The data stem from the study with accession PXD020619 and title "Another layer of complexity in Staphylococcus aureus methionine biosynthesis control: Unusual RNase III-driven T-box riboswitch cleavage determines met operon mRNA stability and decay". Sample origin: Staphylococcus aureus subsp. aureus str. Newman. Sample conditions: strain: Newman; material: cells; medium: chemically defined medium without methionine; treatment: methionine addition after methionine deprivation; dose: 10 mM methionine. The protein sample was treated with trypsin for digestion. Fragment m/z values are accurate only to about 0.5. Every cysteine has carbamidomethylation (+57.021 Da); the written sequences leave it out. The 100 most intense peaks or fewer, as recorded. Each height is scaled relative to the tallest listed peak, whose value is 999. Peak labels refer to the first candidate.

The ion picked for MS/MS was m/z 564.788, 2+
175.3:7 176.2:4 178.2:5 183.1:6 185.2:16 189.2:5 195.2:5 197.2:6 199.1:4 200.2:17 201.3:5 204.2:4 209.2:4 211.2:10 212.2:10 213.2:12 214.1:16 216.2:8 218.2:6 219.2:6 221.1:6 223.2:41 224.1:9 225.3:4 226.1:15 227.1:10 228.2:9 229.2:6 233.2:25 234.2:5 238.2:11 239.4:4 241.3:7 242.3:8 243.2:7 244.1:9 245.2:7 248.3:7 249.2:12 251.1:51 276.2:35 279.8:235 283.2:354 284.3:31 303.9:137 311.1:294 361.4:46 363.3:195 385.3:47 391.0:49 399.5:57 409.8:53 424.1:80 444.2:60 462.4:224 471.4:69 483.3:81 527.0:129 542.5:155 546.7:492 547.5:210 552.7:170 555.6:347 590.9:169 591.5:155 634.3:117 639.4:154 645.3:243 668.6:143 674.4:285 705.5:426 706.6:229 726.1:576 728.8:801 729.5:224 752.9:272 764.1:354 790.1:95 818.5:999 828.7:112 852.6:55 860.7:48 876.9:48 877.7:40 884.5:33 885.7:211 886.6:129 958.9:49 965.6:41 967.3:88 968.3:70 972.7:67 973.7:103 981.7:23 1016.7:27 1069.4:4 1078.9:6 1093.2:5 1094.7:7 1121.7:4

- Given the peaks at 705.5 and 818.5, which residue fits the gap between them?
  The interval measures 113.0 and matches leucine or isoleucine (L/I), residue mass 113.1.

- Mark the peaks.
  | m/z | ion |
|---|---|
| 276.2 | y2 |
| 363.3 | y3 |
| 462.4 | y4 |
| 591.5 | y5 |
| 705.5 | y6 |
| 818.5 | y7 |
| 409.8 | y7^2+ |
| 965.6 | y8 |
| 483.3 | y8^2+ |
| 311.1 | b2 |
| 424.1 | b3 |
| 444.2 | y4-18 |
| 283.2 | a2 |
| 555.6 | precursor-18^2+ |
| 706.6 | y6 13C |

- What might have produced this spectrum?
  YFLNEVSTR (prob. 0.99)

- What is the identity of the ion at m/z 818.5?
  The signal at m/z 818.5 is annotated y7: the last 7 residues (LNEVSTR), charge 1+.

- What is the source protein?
  ABC transporter, ATP-binding protein (NWMN_0688, A0A0H3K7H8), residues 217 to 225.

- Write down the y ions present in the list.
  y2, y3, y4, y5, y6, y7 and y8.

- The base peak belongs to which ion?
  m/z 818.5 is labelled y7, which refers to the last 7 residues (LNEVSTR), charge 1+.